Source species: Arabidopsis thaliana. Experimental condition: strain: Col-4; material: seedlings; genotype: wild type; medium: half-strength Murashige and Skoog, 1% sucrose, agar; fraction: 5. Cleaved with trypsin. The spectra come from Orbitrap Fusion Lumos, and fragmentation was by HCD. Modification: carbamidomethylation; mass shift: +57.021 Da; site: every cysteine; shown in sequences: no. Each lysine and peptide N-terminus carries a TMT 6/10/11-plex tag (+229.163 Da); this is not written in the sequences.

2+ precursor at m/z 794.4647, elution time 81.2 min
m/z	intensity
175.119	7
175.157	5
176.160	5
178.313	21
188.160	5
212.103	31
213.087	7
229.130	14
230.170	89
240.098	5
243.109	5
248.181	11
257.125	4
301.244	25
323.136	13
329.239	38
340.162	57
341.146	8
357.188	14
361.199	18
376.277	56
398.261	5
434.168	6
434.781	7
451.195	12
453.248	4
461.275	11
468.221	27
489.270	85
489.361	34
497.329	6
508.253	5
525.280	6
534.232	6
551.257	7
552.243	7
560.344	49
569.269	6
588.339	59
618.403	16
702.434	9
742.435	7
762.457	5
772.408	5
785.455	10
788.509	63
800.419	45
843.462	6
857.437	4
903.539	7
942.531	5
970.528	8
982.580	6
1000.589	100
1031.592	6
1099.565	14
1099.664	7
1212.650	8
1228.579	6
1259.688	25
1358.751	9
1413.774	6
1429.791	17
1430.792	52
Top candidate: VCVPDGLELK
Est. probability: 99%
Mods: only the fixed ones
Elemental formula: C65[13C]8H124N14[15N]2O20S
Cleavages seen: 9 of 9
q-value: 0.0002
Neutral mass: 1586.915 Da
Order not shown by the fragments: none
Marked peaks:
175.119	7	unassigned
175.157	5	unassigned
176.160	5	unassigned
178.313	21	unassigned
188.160	5	unassigned
212.103	31	unassigned
213.087	7	int. PD
229.130	14	unassigned
230.170	89	whole tag
240.098	5	unassigned
243.109	5	unassigned
248.181	11	unassigned
257.125	4	unassigned
301.244	25	a1
323.136	13	unassigned
329.239	38	b1
340.162	57	unassigned
341.146	8	unassigned
357.188	14	unassigned
361.199	18	unassigned
376.277	56	y1
398.261	5	unassigned
434.168	6	unassigned
434.781	7	unassigned
451.195	12	unassigned
453.248	4	unassigned
461.275	11	a2
468.221	27	unassigned
489.270	85	b2
489.361	34	y2
497.329	6	unassigned
508.253	5	unassigned
525.280	6	unassigned
534.232	6	unassigned
551.257	7	unassigned
552.243	7	unassigned
560.344	49	a3
569.269	6	unassigned
588.339	59	b3
618.403	16	y3
702.434	9	unassigned
742.435	7	unassigned
762.457	5	unassigned
772.408	5	unassigned
785.455	10	p-H2O^2
788.509	63	y5
800.419	45	b5
843.462	6	unassigned
857.437	4	b6
903.539	7	y6
942.531	5	a7
970.528	8	b7
982.580	6	y7-H2O
1000.589	100	y7
1031.592	6	unassigned
1099.565	14	b8
1099.664	7	y8
1212.650	8	b9
1228.579	6	unassigned
1259.688	25	y9
1358.751	9	unassigned
1413.774	6	unassigned
1429.791	17	unassigned
1430.792	52	unassigned